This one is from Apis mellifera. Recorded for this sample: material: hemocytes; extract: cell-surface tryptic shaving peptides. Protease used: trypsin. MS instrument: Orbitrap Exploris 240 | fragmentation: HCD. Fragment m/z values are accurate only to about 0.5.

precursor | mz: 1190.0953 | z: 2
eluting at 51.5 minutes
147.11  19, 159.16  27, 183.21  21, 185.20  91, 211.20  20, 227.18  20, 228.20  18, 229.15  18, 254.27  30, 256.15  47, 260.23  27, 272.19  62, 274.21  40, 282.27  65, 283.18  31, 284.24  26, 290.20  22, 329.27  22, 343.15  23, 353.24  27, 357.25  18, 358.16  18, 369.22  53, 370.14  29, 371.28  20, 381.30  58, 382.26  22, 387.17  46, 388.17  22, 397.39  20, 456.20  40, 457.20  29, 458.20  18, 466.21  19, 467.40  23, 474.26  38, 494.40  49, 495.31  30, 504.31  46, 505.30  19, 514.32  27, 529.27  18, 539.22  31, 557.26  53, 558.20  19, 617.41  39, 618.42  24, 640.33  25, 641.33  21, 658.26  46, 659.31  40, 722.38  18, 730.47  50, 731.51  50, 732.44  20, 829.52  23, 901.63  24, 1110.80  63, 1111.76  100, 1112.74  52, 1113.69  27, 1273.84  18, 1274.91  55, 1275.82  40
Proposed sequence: [+42.0106]-AASDSTTDDSLYPIAVLIDELK (confidence 0.99)
Molecular formula: C104H167N23O40 | Share of listed intensity explained: 35% | Bonds covered: 12 of 21 | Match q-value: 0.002 | Source protein: Protein phosphatase PP2A regulatory subunit A (726088, A0A7M7GPT1) | Observed mass: 2378.176 Da
Ion assignments:
147.11  19 "y1", 159.16  27 "?", 183.21  21 "?", 185.20  91 "b2", 211.20  20 "?", 227.18  20 "?", 228.20  18 "?", 229.15  18 "?", 254.27  30 "?", 256.15  47 "?", 260.23  27 "y2", 272.19  62 "b3", 274.21  40 "?", 282.27  65 "?", 283.18  31 "?", 284.24  26 "?", 290.20  22 "?", 329.27  22 "?", 343.15  23 "?", 353.24  27 "?", 357.25  18 "?", 358.16  18 "?", 369.22  53 "b4-H2O", 370.14  29 "?", 371.28  20 "?", 381.30  58 "?", 382.26  22 "?", 387.17  46 "b4", 388.17  22 "?", 397.39  20 "?", 456.20  40 "b5-H2O", 457.20  29 "?", 458.20  18 "?", 466.21  19 "?", 467.40  23 "?", 474.26  38 "b5", 494.40  49 "?", 495.31  30 "?", 504.31  46 "y4", 505.30  19 "y4 isotope", 514.32  27 "?", 529.27  18 "?", 539.22  31 "?", 557.26  53 "b6-H2O", 558.20  19 "b6-H2O isotope", 617.41  39 "y5", 618.42  24 "?", 640.33  25 "?", 641.33  21 "?", 658.26  46 "b7-H2O", 659.31  40 "?", 722.38  18 "?", 730.47  50 "y6", 731.51  50 "?", 732.44  20 "?", 829.52  23 "y7", 901.63  24 "?", 1110.80  63 "y10", 1111.76  100 "?", 1112.74  52 "?", 1113.69  27 "?", 1273.84  18 "y11", 1274.91  55 "?", 1275.82  40 "?"